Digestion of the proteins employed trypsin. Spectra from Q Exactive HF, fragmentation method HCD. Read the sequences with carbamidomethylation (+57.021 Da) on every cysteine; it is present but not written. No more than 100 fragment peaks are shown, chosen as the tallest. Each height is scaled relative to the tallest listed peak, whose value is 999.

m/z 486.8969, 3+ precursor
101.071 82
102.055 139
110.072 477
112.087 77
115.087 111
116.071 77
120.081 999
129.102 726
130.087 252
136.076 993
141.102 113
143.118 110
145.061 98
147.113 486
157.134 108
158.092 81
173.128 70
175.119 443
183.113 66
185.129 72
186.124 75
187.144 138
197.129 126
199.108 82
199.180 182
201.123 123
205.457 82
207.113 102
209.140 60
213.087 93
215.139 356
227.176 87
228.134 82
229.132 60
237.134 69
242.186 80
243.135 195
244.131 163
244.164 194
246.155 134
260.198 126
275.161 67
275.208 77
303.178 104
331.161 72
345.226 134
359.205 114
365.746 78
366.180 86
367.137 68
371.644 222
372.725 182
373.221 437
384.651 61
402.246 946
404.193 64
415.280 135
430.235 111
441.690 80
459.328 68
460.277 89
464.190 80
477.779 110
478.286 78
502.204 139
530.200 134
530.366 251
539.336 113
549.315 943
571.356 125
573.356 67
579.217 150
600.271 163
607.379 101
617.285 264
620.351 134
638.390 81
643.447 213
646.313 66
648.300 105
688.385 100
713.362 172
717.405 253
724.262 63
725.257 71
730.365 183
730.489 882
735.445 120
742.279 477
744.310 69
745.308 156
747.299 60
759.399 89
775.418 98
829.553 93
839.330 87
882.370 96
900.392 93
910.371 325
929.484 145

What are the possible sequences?
YDNHPDPAFGVAR - 0.99

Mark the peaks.
175.119 = y1, 246.155 = y2, 345.226 = y3, 402.246 = y4, 549.315 = y5, 275.161 = y5 2+, 620.351 = y6, 717.405 = y7, 359.205 = y7 2+, 929.484 = y9, 530.200 = b4, 742.279 = b6, 371.644 = b6 2+, 839.330 = b7, 910.371 = b8, 158.092 = y1-NH3, 229.132 = y2-NH3, 724.262 = b6-H2O, 725.257 = b6-NH3, 502.204 = a4, 882.370 = a8, 213.087 = int PD, 228.134 = int GVA, 367.137 = int DNH, 464.190 = int DNHP, 110.072 = imm H, 112.087 = imm R-NH3, 120.081 = imm F, 136.076 = imm Y

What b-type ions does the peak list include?
b4, b6, b7 and b8.